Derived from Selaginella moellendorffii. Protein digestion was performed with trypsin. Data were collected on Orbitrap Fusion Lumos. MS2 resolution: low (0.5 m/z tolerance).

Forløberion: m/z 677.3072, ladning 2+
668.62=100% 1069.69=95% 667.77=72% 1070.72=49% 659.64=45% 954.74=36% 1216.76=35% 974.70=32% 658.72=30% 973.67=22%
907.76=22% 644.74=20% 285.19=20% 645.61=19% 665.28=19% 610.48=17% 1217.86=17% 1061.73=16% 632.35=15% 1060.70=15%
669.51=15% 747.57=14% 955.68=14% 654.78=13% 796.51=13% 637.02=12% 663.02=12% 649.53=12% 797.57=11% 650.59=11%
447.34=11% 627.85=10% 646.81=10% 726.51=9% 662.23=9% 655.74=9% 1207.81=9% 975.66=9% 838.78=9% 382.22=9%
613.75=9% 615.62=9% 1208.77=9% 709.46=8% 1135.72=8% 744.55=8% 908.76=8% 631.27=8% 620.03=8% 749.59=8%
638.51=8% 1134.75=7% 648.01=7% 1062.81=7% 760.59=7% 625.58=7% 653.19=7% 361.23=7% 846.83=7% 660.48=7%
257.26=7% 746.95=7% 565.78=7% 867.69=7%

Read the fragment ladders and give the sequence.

The precursor is at m/z 677.3072, its charge is 2+, and its neutral mass is 1352.600 Da.

y series read C-terminus first; origin at water plus a proton (19.018):
y ion 447.34: +428.32 = an unread stretch
y ion 610.48: +163.14 = Y
y ion 709.46: +98.98 = V
y ion 796.51: +87.05 = S
y ion 867.69: +71.18 = A
y ion 954.74: +87.05 = S
y ion 1069.69: +114.95 = D
y ion 1216.76: +147.07 = F
MH+ minus the last y ion: 136.85 = H

For the b series, read from the N-terminus and start from a proton (1.007):
b2 285.19: +284.18 = maybe F + H, or H + M(+15.99), or K/Q + R; order not shown
b ion 744.55: +459.36 = an unread stretch
b ion 907.76: +163.21 = Y
b ion 1207.81: +300.05 = maybe H + Y, or N + W; order not shown
Going from the last b ion to the whole peptide (MH+ minus water): 127.79 = K/Q

That gives HFDSASVY[gap 300.05](K/Q); these steps do not settle the rest.

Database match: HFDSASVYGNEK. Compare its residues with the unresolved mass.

300.05 = GNE (calculated 300.107)
The whole peptide comes to 1352.600 Da, against 1352.600 measured.

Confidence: 0.99
Fragment ions:
668.62,precursor-H2O++
1069.69,y_10
1070.72,y_10 iso1
954.74,y_9
1216.76,y_11
907.76,b_8
285.19,b_2
610.48,y_5
1217.86,y_11 iso1
1061.73,b_10-NH3
1060.70,b_10-H2O
955.68,y_9 iso1
796.51,y_7
447.34,y_4
726.51,b_7-H2O
1207.81,b_11
382.22,b_3-H2O
1208.77,b_11 iso1
709.46,y_6
744.55,b_7
908.76,b_8 iso1
1062.81,b_10-NH3 iso1
257.26,a_2
867.69,y_8